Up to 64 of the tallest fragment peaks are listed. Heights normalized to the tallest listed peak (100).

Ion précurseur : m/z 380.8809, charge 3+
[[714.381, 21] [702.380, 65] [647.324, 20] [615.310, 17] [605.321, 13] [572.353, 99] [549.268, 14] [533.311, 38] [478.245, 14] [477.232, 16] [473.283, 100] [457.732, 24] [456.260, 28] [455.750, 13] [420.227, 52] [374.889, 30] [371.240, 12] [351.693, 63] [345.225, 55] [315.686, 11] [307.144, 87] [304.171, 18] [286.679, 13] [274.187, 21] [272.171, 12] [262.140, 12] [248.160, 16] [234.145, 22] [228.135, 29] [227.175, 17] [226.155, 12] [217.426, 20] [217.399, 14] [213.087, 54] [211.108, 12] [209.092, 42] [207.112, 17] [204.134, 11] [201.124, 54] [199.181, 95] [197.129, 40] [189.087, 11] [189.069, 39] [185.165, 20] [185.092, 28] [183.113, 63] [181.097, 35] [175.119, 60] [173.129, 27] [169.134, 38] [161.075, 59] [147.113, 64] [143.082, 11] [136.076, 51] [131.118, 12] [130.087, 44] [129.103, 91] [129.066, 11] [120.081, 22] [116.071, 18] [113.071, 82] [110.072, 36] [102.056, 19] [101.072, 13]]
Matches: {"LIPDPKNESK": 0.99}
Calculated mass: 1139.6186 Da | Precursor mass error: +2.0 ppm | Share of listed intensity explained: 24% | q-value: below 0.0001 | Species: Homo sapiens | Observed mass: 1139.621 Da | Order not shown by the fragments: P3-D4, N7-E8
Peaks accounted for:
- y1, 147.113
- y2, 234.145
- y4, 477.232
- y5, 605.321
- y6, 702.380
- y6++, 351.693
- y8++, 457.732
- b2, 227.175
- y1-H2O, 129.103
- y1-NH3, 130.087
- a2, 199.181
- immonium E, 102.056

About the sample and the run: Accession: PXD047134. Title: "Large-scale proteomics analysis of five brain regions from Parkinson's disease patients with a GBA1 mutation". The specimen is from Homo sapiens. Recorded for this sample: material: brain tissue; clinical group: idiopathic Parkinson's disease. The digest was prepared with trypsin. Spectra were recorded on Q Exactive HF using HCD fragmentation.